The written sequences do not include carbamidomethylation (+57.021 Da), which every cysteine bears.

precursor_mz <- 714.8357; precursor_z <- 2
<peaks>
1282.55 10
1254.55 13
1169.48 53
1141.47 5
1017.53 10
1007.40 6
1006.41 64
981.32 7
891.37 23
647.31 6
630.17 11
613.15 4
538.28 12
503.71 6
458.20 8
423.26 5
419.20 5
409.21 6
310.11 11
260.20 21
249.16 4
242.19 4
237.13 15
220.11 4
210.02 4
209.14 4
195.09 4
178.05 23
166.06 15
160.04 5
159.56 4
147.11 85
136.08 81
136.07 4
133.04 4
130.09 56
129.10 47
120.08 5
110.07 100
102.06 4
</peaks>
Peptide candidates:
- FRDEVEDDYIK: secure
Modified residues: none; Formula: C63H93N15O23; Precursor mass error: -0.0 ppm; Intensity explained: 64%; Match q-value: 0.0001; Organism: Homo sapiens; Precursor neutral mass: 1427.657 Da; Residues the ladder does not order: F1-D3, E4-V5, E6-D7
Annotation:
<peaks>
1282.55 10 b10
1254.55 13 ?
1169.48 53 b9
1141.47 5 ?
1017.53 10 ?
1007.40 6 ?
1006.41 64 b8
981.32 7 ?
891.37 23 b7
647.31 6 b5
630.17 11 ?
613.15 4 ?
538.28 12 y4
503.71 6 b8++
458.20 8 ?
423.26 5 y3
419.20 5 b3
409.21 6 ?
310.11 11 ?
260.20 21 y2
249.16 4 ?
242.19 4 y2-H2O
237.13 15 ?
220.11 4 ?
210.02 4 ?
209.14 4 ?
195.09 4 ?
178.05 23 ?
166.06 15 ?
160.04 5 ?
159.56 4 ?
147.11 85 y1
136.08 81 Y immonium
136.07 4 ?
133.04 4 ?
130.09 56 y1-NH3
129.10 47 y1-H2O
120.08 5 F immonium
110.07 100 ?
102.06 4 E immonium
</peaks>

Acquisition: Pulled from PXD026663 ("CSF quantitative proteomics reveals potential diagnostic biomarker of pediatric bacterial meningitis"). Sample origin: Homo sapiens. Conditions of this sample: material: cerebrospinal fluid. Proteins were proteolysed with trypsin. Recorded on Q Exactive. Fragment m/z values are singly charged equivalents where a charge could be assigned, and as recorded otherwise.